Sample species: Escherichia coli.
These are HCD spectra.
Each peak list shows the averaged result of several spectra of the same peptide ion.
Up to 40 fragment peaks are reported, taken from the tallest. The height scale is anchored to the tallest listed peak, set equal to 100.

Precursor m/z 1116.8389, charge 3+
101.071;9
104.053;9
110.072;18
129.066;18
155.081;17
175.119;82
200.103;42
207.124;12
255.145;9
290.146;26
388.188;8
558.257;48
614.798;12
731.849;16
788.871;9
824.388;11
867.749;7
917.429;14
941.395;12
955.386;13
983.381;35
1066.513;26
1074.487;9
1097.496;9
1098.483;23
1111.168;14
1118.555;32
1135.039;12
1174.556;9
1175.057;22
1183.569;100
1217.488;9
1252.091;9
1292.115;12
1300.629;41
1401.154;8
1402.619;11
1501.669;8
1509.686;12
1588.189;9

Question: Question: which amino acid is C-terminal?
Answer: R, arginine.

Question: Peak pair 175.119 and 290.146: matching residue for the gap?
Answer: Measured gap 115.027 versus residue mass 115.027: a match to aspartate (D).

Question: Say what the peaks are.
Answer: [(175.12, "y1 +R"), (290.15, "y2 +D"), (388.19, "y6²⁺"), (558.26, "y9²⁺ +PNE"), (614.80, "y10²⁺ +L"), (731.85, "y12²⁺ +SF"), (788.87, "y13²⁺ +N"), (824.39, "y14²⁺ +A"), (917.43, "y15²⁺ +W"), (1066.51, "y18²⁺ +GQI"), (1135.04, "y19²⁺ +H"), (1183.57, "y20²⁺ +P"), (1252.09, "y21²⁺ +H"), (1300.63, "y22²⁺ +P"), (1401.15, "y24²⁺ +SN"), (1509.69, "y26²⁺ +GC(+57.02)"), (129.07, "b2 +GA"), (200.10, "b3 +A"), (983.38, "b10"), (1217.49, "b12 +PH"), (1097.50, "y9-H2O"), (1098.48, "y9-NH3"), (1174.56, "y20-H2O²⁺"), (1175.06, "y20-NH3²⁺"), (1292.12, "y22-NH3²⁺"), (101.07, "a2"), (955.39, "a10"), (1111.17, "precursor-NH3³⁺"), (104.05, "M immonium"), (110.07, "H immonium")]

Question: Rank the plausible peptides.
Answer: GAAMGC(+57.02)SNPHPHGQIWANSFLPNEAEREDR
Chance of being right: 0.99
Could also be: none